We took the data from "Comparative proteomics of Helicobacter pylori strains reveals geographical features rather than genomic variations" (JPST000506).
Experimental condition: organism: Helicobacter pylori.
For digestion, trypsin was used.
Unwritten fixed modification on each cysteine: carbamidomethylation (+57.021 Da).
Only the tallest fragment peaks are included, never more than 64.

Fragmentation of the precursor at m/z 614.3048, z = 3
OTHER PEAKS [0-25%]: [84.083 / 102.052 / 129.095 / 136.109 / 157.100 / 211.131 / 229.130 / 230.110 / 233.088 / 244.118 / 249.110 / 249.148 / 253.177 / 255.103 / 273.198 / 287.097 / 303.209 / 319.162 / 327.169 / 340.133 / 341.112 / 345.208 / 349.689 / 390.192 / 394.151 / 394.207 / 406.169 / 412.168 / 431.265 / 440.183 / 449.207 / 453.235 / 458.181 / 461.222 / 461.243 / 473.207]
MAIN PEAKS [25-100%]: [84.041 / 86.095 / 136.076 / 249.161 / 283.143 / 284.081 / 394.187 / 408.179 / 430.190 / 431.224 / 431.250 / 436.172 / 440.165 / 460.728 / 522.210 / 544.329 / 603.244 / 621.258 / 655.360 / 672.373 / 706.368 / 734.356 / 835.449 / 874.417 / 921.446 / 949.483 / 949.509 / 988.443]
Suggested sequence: EGDGVYIGTNYQLGQAR
Confidence in the match: 90%
Modifications: none; Calculated mass: 1839.8751 Da; Mass error: +9.5 ppm; Share of listed intensity explained: 27%; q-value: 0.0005; Order not shown by the fragments: E1-V5, I7-T9, L13-R17
Peak annotations: imm. L/I at 86.095, imm. Y at 136.076, y2-NH3 at 229.130, b4-H2O at 341.112, b5-H2O at 440.183, b5 at 458.181, y5 at 544.329, b6-H2O at 603.244, b6 at 621.258, y6-NH3 at 655.360, y6 at 672.373, y7 at 835.449, y8 at 949.483, b10-H2O at 988.443